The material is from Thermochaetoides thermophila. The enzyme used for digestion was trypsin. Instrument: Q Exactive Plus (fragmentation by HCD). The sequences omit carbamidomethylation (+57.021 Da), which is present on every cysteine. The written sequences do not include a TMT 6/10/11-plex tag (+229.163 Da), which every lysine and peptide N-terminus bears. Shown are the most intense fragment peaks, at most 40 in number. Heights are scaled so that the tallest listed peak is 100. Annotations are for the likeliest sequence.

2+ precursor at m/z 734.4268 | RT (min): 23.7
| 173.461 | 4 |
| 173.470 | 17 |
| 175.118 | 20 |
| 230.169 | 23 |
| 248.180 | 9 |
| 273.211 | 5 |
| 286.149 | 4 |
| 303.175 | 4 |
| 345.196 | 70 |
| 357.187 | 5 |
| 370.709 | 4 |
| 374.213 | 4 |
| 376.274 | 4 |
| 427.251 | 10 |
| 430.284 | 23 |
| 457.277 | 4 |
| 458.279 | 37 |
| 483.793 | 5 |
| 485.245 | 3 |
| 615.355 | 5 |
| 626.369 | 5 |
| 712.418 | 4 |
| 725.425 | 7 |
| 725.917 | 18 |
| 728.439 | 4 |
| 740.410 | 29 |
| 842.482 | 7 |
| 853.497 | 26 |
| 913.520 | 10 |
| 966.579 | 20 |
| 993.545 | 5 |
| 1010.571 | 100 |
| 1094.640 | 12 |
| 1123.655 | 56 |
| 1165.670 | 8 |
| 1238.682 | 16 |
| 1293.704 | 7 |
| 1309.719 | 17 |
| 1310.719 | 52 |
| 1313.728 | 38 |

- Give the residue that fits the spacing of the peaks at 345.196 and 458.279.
  Difference 113.083, in line with leucine or isoleucine (L/I) (residue mass 113.084).

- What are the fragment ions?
  y9 1010.571 | b1 345.196 | y10 1123.655 | b2 458.279 | b5 740.410 | b6 853.497 | whole tag 230.169 | a2 430.284 | b7 966.579 | y1 175.118 | p-NH3²⁺ 725.917 | b8 1094.640 | y8 913.520 | b9 1165.670 | p-H2O²⁺ 725.425 | y7 842.482 | b4 626.369 | y5 615.355 | y3-NH3 357.187 | y9-NH3 993.545 | a5 712.418 | y6 728.439 | y3 374.213 | y2-NH3 286.149 | y2 303.175 | y4-NH3 485.245

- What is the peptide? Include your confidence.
  DLPANLLQAQR (99%)